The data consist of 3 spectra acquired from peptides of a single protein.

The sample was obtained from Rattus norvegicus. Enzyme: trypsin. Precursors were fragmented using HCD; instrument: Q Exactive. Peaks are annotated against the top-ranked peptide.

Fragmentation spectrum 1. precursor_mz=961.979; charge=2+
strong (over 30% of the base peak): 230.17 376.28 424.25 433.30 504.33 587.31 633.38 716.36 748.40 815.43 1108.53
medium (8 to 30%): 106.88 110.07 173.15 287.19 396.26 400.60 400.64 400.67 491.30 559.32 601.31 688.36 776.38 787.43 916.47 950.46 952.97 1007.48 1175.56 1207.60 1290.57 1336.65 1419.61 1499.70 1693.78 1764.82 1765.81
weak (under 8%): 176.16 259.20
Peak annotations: H immonium = 110.07; tag ion = 230.17; a1 = 259.20; b1 = 287.19; y1 = 376.28; a2 = 396.26; b2 = 424.25; y2 = 433.30; y3 = 504.33; a3 = 559.32; b3 = 587.31; y4 = 633.38; a4 = 688.36; b4 = 716.36; y5 = 748.40; a5 = 787.43; b5 = 815.43; b6 = 916.47; y7 = 950.46; precursor-H2O^2 = 952.97; y8 = 1007.48; y9 = 1108.53; b9 = 1175.56; y10 = 1207.60; b10 = 1290.57; y11 = 1336.65; b11 = 1419.61; y12 = 1499.70
What it could be:
1. [+229.1629]-GHYEVTGSDDEAGK[+229.1629], 99%

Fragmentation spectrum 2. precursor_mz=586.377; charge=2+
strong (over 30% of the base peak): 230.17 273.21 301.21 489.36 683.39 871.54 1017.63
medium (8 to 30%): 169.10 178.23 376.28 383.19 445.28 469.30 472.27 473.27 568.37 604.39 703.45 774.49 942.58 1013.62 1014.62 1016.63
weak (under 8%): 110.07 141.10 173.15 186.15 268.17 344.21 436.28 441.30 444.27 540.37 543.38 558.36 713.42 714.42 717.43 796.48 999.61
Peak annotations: int PA-CO = 141.10; int PA = 169.10; tag ion = 230.17; int PAV = 268.17; a1 = 273.21; b1 = 301.21; y1 = 376.28; int PAVD = 383.19; y6^2 = 436.28; a3 = 441.30; b3 = 469.30; y2 = 489.36; a4 = 540.37; b4 = 568.37; y3 = 604.39; b5 = 683.39; y4 = 703.45; y5 = 774.49; b6 = 796.48; y6 = 871.54
What it could be:
1. [+229.1629]-APAVDLK[+229.1629], 99%

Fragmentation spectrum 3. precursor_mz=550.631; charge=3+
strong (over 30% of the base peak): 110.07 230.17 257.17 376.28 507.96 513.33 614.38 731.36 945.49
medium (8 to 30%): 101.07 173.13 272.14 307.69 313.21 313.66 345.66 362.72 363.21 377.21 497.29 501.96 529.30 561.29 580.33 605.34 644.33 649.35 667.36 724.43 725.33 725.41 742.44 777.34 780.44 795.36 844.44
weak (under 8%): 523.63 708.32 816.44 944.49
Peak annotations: Q immonium = 101.07; H immonium = 110.07; tag ion = 230.17; y2^2 = 257.17; y3^2 = 307.69; y4-H2O^2 = 362.72; y4-NH3^2 = 363.21; y1 = 376.28; b1 = 377.21; b3-CH4SO = 497.29; y2 = 513.33; precursor-CH4SO^3 = 529.30; b3 = 561.29; y3 = 614.38; b4-CH4SO = 644.33; b4 = 708.32; y4-H2O = 724.43; y4-NH3 = 725.41; b5-CH4SO = 731.36; y4 = 742.44; b5-H2O = 777.34; b5 = 795.36; b6-CH4SO = 844.44
What it could be:
1. [+229.1629]-M[+15.9949]PSM[+15.9949]SIQTHK[+229.1629], 99%

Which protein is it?
AHNAK nucleoprotein (Ahnak, A0ABK0LFP9).